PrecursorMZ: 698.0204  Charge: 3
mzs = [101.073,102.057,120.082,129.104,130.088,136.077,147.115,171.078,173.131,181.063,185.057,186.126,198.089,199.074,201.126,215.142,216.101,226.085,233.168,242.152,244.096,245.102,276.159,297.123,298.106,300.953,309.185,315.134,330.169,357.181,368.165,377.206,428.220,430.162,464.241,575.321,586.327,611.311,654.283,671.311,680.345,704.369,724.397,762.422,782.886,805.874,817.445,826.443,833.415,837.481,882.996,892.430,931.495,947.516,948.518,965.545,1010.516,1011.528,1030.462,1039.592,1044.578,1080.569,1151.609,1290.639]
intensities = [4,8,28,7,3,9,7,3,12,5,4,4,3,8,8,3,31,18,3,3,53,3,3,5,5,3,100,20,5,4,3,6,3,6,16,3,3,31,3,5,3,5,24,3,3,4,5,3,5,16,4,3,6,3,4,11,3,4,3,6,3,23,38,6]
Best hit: QNALTFDEELNLEDNAKK
Probability: 90%
Other possibilities: -
Molecular formula: C89H142N24O34 | Calculated monoisotopic mass: 2091.0120 Da | Precursor error: +13.1 ppm | Share of listed intensity explained: 17% | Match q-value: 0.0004 | From protein: DUF177 domain-containing protein (KII88_01650, A0AB35FXV4) | Location: 13-30 | Observed mass: 2091.039 Da | Order not shown by the fragments: Q1-L4, F6-E9, D14-K17
Matched peaks: 101.073 [a1+], 102.057 [immonium E], 120.082 [immonium F], 129.104 [y1-H2O+], 130.088 [y1-NH3+], 147.115 [y1+], 226.085 [b2-NH3+], 297.123 [b3-NH3+], 575.321 [y5+], 704.369 [y6+], 782.886 [y13++], 817.445 [y7+], 833.415 [y14++], 931.495 [y8+], 1030.462 [b9-H2O+], 1044.578 [y9+]
Another precursor seems to contribute: NEADQLIFSTEK [z=2] - 244.096 [b2+], 276.159 [y2+], 315.134 [b3+], 377.206 [y3+], 430.162 [b4+], 464.241 [y4+], 611.311 [y5+], 671.311 [b6+], 724.397 [y6+], 837.481 [y7+], 965.545 [y8+], 1080.569 [y9+], 1151.609 [y10+]

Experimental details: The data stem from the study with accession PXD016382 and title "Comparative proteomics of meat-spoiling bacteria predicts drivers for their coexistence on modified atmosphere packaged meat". Sample details: material: bacterial cells; medium: meat simulation medium; time: exponential growth phase. The digest was prepared with trypsin. Recorded with HCD fragmentation (instrument: Q Exactive HF-X).